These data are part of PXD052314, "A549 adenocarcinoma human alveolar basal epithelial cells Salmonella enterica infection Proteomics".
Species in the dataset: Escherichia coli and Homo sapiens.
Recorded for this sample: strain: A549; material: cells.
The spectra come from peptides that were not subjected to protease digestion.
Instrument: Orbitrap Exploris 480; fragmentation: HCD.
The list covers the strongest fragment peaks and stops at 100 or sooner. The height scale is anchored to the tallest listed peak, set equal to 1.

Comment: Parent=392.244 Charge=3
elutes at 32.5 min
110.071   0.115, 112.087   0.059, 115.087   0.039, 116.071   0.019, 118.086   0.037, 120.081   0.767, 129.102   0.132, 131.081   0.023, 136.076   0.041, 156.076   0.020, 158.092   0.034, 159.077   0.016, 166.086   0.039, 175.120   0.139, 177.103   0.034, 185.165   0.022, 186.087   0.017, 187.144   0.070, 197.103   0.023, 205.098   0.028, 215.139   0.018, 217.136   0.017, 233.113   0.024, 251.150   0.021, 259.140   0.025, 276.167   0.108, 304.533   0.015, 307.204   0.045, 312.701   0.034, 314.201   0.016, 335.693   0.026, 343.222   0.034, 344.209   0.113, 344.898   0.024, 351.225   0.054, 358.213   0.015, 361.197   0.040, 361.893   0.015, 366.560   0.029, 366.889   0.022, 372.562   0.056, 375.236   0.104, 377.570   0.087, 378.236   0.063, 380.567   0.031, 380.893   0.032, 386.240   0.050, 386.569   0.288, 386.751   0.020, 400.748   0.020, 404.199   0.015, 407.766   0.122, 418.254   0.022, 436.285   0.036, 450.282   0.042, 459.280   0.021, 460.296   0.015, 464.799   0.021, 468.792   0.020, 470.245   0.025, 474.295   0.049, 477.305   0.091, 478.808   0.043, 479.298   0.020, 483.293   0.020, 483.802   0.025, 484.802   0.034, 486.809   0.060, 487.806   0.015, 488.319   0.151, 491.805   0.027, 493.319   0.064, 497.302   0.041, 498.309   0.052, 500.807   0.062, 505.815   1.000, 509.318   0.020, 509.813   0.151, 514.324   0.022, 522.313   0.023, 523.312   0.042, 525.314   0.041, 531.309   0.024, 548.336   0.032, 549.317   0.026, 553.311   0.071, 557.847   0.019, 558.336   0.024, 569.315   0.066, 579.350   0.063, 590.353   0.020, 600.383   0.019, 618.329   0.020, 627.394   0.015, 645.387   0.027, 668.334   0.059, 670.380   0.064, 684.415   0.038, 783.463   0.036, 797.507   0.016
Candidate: FGRIGRLVTR (confidence 99%)
Formula: C52H91N19O12; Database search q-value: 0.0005; Protein: Glyceraldehyde-3-phosphate dehydrogenase (GAPDH, P04406); Residues: 11-20; Species: Homo sapiens
Peak labels:
* 112.087 = imm(R-NH3)
* 120.081 = imm(F)
* 158.092 = y1-NH3+
* 175.120 = y1+
* 177.103 = a2+
* 205.098 = b2+
* 259.140 = y2-NH3+
* 276.167 = y2+
* 314.201 = y5-NH3++
* 335.693 = b6-NH3++
* 343.222 = y9+++
* 344.209 = b6++
* 351.225 = y6++
* 358.213 = y3-NH3+
* 361.197 = b3+
* 375.236 = y3+
* 386.240 = precursor-H2O+++
* 386.569 = precursor-NH3+++
* 400.748 = b7++
* 407.766 = y7++
* 450.282 = b8++
* 477.305 = y8-NH3++
* 488.319 = y4+
* 491.805 = b9-H2O++
* 500.807 = b9++
* 505.815 = y9-NH3++
* 514.324 = y9++
* 531.309 = b5+
* 627.394 = y5-NH3+
* 670.380 = b6-NH3+
* 684.415 = y6-NH3+
* 783.463 = b7-NH3+
* 797.507 = y7-NH3+